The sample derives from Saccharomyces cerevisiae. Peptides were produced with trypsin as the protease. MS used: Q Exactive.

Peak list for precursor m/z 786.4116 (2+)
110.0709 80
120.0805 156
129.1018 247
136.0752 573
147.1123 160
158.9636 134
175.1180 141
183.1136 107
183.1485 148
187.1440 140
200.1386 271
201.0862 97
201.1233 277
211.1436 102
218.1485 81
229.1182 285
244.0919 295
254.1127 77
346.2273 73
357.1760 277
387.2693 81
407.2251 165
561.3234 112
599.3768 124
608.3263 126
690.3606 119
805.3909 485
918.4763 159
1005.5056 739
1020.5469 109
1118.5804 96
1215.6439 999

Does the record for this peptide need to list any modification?
None to report.

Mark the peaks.
1215.6439 [y11]; 1005.5056 [y9]; 805.3909 [y7]; 244.0919 [int DQ]; 229.1182 [b2]; 357.1760 [b3]; 201.1233 [a2]; 200.1386 [y2-H2O]; 129.1018 [y1-H2O]; 147.1123 [y1]; 918.4763 [y8]; 183.1485 [int PI-CO]; 608.3263 [y11^2]; 690.3606 [y6]; 561.3234 [y5]; 211.1436 [int PI]; 1118.5804 [y10]; 218.1485 [y2]

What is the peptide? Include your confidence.
IDQPISIDETELAK
Probability correct: 99%

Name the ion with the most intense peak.
m/z 1215.6439 is labelled y11, which refers to the last 11 residues (PISIDETELAK), charge 1+.